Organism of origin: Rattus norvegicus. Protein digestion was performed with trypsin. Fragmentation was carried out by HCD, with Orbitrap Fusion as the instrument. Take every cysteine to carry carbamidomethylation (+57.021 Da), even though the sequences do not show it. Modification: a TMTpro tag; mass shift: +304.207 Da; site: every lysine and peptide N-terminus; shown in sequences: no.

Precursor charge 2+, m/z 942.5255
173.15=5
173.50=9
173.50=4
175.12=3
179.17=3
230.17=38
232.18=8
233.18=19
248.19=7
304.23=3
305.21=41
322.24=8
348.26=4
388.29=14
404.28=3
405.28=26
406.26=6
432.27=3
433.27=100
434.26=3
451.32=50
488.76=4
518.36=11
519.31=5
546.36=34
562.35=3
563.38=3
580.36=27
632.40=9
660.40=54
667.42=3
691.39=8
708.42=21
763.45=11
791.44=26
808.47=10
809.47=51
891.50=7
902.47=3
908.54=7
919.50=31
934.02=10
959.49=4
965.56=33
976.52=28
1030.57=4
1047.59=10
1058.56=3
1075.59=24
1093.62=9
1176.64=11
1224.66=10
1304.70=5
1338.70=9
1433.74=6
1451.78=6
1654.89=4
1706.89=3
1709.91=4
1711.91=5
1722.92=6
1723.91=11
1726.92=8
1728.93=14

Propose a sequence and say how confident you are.
QLNMQGVTQEK
Posterior probability: 0.99

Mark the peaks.
cleaved tag at 305.21 | a1 at 405.28 | b1 at 433.27 | y1 at 451.32 | a2 at 518.36 | b2 at 546.36 | y2-H2O at 562.35 | y2 at 580.36 | a3 at 632.40 | b3 at 660.40 | y3-NH3 at 691.39 | y3 at 708.42 | a4 at 763.45 | b4 at 791.44 | y4 at 809.47 | y5-NH3 at 891.50 | b5-NH3 at 902.47 | y5 at 908.54 | b5 at 919.50 | precursor-NH3++ at 934.02 | b6-NH3 at 959.49 | y6 at 965.56 | b6 at 976.52 | a7 at 1047.59 | b7-NH3 at 1058.56 | b7 at 1075.59 | y7 at 1093.62 | b8 at 1176.64 | y8 at 1224.66 | b9 at 1304.70 | y9 at 1338.70 | b10 at 1433.74 | y10 at 1451.78

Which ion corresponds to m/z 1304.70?
m/z 1304.70 is due to b9, that is, the first 9 residues (QLNMQGVTQ), charge 1+.

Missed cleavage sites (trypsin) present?
No missed sites.

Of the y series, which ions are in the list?
y1, y2, y3, y4, y5, y6, y7, y8, y9 and y10.

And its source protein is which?
Spectrin repeat containing nuclear envelope protein 1 (Syne1, A0ABK0LEP2), residues 6190 to 6200; the same sequence is also encoded elsewhere (other genes: 1).